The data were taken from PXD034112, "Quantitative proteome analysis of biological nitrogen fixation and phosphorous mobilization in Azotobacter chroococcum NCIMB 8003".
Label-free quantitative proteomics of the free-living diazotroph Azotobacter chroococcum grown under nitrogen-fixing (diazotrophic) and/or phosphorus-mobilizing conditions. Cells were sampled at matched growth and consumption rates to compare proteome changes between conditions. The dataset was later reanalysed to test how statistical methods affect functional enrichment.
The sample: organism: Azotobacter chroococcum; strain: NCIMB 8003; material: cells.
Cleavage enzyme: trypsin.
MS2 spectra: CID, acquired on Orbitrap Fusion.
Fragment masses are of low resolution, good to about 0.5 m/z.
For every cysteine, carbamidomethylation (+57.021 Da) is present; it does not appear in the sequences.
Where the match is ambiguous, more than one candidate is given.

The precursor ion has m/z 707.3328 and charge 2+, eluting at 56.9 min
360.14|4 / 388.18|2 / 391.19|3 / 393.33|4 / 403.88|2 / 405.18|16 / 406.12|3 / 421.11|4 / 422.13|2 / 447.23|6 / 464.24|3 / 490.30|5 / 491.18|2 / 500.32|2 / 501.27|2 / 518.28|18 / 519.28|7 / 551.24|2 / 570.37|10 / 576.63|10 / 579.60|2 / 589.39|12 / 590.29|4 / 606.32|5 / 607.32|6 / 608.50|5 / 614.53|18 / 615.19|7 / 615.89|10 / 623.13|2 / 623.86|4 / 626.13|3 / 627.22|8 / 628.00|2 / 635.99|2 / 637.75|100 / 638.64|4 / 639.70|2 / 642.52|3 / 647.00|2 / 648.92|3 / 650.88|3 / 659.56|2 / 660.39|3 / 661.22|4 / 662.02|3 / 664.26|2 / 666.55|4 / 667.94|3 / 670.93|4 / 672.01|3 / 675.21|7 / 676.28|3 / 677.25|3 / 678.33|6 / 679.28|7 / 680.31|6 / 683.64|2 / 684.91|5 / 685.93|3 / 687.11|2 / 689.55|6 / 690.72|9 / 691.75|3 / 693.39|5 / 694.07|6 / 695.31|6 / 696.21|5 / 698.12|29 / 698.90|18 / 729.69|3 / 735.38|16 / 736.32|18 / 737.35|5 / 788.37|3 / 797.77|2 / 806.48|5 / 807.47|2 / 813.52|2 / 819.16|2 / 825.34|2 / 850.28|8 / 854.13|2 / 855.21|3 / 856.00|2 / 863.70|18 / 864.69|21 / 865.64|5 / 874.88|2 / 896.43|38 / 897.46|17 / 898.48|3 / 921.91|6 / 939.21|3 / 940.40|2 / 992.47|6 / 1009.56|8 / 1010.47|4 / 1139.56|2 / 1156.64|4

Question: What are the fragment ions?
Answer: y4 360.14, b3 405.18, b3 iso1 406.12, y5 447.23, a4 490.30, b4 or y6 518.28, y7 589.39, y7 iso1 590.29, y12++ 627.22, b5 678.33, precursor-H2O++ 698.12, y8 736.32, y8 iso1 737.35, b6 825.34, y9 896.43, y9 iso1 897.46, y10-NH3 992.47, y10 1009.56, y10 iso1 1010.47, y11-NH3 1139.56, y11 1156.64

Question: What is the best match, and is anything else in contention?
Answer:
  CPFICFAASGGAR (99%)